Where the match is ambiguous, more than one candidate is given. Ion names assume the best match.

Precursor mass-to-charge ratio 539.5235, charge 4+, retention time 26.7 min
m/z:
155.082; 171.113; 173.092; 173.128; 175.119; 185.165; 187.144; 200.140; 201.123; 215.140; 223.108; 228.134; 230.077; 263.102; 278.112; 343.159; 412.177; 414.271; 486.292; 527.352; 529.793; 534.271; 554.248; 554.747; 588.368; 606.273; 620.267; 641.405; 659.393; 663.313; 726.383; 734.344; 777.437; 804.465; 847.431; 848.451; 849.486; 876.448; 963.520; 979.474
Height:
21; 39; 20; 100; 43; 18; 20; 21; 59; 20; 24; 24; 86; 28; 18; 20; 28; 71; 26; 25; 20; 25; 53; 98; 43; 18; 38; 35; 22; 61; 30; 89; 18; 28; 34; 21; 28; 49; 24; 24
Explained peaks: b7++ 412.177, y4 414.271, y5 527.352, b10++ 554.248, y6 641.405, y7 804.465
Leading candidate: NSHEFHAINGMIYNLPGLK (90%)
Chemical formula: C97H147N27O27S
Calculated mass: 2154.0680 Da
Precursor error: -1.5 ppm
Backbone bonds with an ion: 6 of 18
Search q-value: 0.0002
Residues whose order the peaks leave open: N1-A7, I8-G10, M11-I12, P16-K19
Probably co-isolated: DNLAEDIMR (2+), giving y1 175.119, b2 230.077, b3 343.159, y4 534.271, y5 663.313, y6 734.344, y7 847.431

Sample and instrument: Enzymatic digestion was performed using trypsin. Precursors were fragmented using HCD; instrument: Orbitrap Exploris 240.